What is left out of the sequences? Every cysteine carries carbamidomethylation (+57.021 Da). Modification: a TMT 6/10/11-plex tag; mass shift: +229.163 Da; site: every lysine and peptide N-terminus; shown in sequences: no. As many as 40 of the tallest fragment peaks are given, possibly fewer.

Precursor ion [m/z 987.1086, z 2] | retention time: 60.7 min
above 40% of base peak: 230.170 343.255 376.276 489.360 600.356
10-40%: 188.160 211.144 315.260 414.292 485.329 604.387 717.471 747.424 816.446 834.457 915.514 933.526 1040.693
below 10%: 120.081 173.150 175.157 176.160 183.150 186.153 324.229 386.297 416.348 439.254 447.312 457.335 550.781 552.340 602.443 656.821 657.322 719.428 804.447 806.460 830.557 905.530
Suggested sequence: LAADFSVPLIIDIK
Assignment confidence: 0.99
PTMs: only the fixed ones | Chemical formula: C88[13C]8H159N17[15N]2O24 | Precursor mass error: +0.6 ppm | Backbone bonds with an ion: 12 of 13 | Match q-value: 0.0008 | Organism: Mus musculus | Measured neutral mass: 1972.203 Da | Residues whose order the peaks leave open: P8-L9
Interpreted peaks: y1 at 376.276, y2 at 489.360, y3 at 604.387, y4 at 717.471, y5 at 830.557, y7 at 1040.693, b1 at 343.255, b2 at 414.292, b3 at 485.329, b4 at 600.356, b5 at 747.424, b6 at 834.457, b7 at 933.526, b6-H2O at 816.446, b7-H2O at 915.514, a1 at 315.260, a2 at 386.297, a3 at 457.335, a5 at 719.428, a6 at 806.460, a7 at 905.530, int PL-CO at 183.150, int PL at 211.144, int PLI at 324.229, int PLIID at 552.340, Imm-F at 120.081, whole tag at 230.170

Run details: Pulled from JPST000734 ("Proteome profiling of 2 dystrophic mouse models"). Sample species: Mus musculus. Sample conditions: strain: C57BL/6 background; material: tibialis anterior muscle; health: mixed: healthy and Duchenne muscular dystrophy models; multiplexed genotypes: wild type, mdx, mdx52 (3 mice each); fraction: IEF fraction 28. The proteins underwent trypsin digestion. Spectra were recorded on Q Exactive using HCD fragmentation.